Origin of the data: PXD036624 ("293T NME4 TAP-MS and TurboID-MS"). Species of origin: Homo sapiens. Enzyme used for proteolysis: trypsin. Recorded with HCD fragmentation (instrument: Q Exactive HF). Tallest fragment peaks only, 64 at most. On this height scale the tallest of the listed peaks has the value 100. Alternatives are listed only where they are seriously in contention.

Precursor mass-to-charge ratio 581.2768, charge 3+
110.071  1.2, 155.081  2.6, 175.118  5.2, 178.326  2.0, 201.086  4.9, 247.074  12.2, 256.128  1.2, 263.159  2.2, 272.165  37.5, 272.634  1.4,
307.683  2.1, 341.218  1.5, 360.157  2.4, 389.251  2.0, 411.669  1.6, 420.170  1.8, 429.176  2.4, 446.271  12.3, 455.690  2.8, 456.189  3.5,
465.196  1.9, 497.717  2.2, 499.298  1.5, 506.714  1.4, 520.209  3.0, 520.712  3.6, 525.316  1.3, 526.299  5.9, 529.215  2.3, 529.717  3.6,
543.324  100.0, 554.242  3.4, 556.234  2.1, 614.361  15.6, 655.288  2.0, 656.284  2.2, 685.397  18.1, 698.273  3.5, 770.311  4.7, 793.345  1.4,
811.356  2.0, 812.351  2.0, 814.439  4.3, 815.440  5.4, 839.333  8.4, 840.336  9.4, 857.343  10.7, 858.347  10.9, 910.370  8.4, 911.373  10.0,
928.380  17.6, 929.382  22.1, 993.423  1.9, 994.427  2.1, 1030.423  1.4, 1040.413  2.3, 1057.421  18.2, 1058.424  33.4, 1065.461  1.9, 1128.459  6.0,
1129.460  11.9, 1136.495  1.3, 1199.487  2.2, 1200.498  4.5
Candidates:
1) (fo)-AM(ox)IGHTDSAEAAPGTIR [90%]
Mass error: -0.9 ppm; Precursor neutral mass: 1740.809 Da
Peaks accounted for: imm. H (110.071) | int PG (155.081) | y1 (175.118) | int AE (201.086) | b2 (247.074) | int PGT (256.128) | y5-H2O++ (263.159) | y5++ (272.165) | y6++ (307.683) | b3 (360.157) | y3 (389.251) | b8-H2O++ (420.170) | b8++ (429.176) | y4 (446.271) | b9-H2O++ (455.690) | b10-H2O++ (520.209) | b10-H2O++ isotope (520.712) | y5-H2O (525.316) | y5-NH3 (526.299) | b10++ (529.215) | y5 (543.324) | b5 (554.242) | y6 (614.361) | b6 (655.288) | y7 (685.397) | b7 (770.311) | b8-CH4SO (793.345) | y8 (814.439) | b8-H2O (839.333) | b8 (857.343) | b8 isotope (858.347) | b9-H2O (910.370) | b9 (928.380) | b10-CH4SO (993.423) | b10-CH4SO isotope (994.427) | b10 (1057.421) | b11 (1128.459) | b12 (1199.487)